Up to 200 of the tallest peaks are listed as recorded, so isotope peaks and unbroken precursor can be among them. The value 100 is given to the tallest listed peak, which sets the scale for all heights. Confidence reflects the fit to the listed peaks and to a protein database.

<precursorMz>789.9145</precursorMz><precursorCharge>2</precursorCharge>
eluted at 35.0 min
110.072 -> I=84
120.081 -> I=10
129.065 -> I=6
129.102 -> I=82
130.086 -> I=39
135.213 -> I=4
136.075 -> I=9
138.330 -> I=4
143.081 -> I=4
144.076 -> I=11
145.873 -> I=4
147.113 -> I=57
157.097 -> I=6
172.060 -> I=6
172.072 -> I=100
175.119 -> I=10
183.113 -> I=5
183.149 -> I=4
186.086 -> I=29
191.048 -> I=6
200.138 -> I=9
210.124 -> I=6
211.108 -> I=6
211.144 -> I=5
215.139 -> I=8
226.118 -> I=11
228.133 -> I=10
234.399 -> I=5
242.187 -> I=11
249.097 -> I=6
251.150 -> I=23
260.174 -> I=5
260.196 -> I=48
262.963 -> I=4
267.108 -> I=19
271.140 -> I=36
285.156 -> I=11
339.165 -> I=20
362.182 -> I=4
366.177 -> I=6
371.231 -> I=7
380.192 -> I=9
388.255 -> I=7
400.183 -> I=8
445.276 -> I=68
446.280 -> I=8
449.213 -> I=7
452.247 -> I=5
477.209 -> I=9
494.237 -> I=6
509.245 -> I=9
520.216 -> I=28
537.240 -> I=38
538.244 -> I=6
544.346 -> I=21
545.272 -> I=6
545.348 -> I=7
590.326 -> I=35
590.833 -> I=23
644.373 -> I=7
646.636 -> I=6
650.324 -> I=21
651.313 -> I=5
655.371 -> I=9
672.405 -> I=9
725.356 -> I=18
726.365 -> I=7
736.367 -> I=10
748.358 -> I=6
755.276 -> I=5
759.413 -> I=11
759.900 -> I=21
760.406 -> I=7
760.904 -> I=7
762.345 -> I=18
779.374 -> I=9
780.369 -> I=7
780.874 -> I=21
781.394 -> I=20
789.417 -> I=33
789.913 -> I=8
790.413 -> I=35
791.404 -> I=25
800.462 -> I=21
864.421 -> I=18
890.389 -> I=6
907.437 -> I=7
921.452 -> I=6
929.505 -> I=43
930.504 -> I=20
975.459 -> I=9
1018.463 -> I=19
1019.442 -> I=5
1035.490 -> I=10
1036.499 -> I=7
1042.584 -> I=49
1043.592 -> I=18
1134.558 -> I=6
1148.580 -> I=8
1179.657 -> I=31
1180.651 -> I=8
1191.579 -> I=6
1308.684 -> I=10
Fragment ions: 147.11 is y1 | 260.20 is y2 | 388.26 is y3 | 445.28 is y4 | 544.35 is y5 | 672.41 is y6 | 800.46 is y7 | 929.51 is y8 | 1042.58 is y9 | 1179.66 is y10 | 590.33 is y10++ | 1308.68 is y11 | 172.07 is b1 | 271.14 is b2 | 400.18 is b3 | 537.24 is b4 | 650.32 is b5 | 779.37 is b6 | 907.44 is b7 | 1035.49 is b8 | 1134.56 is b9 | 1191.58 is b10 | 129.10 is y1-H2O | 130.09 is y1-NH3 | 242.19 is y2-H2O | 371.23 is y3-NH3 | 655.37 is y6-NH3 | 520.22 is b4-NH3 | 762.35 is b6-NH3 | 890.39 is b7-NH3 | 1018.46 is b8-NH3 | 509.25 is b8-H2O++ | 651.31 is b11-H2O++ | 144.08 is a1 | 781.39 is prec-NH3++ | 789.91 is prec++ | 157.10 is internal VG | 186.09 is internal GQ | 200.14 is internal QV-CO | 228.13 is internal QV | 249.10 is internal EH-H2O | 251.15 is internal HL | 267.11 is internal EH | 285.16 is internal QVG | 362.18 is internal EHL-H2O | 366.18 is internal VEH | 380.19 is internal EHL | 110.07 is immonium H | 446.28 is y4 iso1 | 538.24 is b4 iso1 | 545.35 is y5 iso1 | 590.83 is y10++ iso1 | 930.50 is y8 iso1 | 1036.50 is b8 iso1 | 1043.59 is y9 iso1 | 1180.65 is y10 iso1
Interpretation: [Carbamyl]-QVEHLEQQVGQLK - 99%
Modified residues: carbamylation on the N-terminus
Chemical formula: C67H111N21O23
Precursor mass error: -1.1 ppm
Intensity explained: 73%
Bonds covered: 12 of 12
Neutral mass: 1577.814 Da
Order not shown by the fragments: none

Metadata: Sample organism: Homo sapiens. Digestion of the proteins employed trypsin. Which fragmentation method? HCD.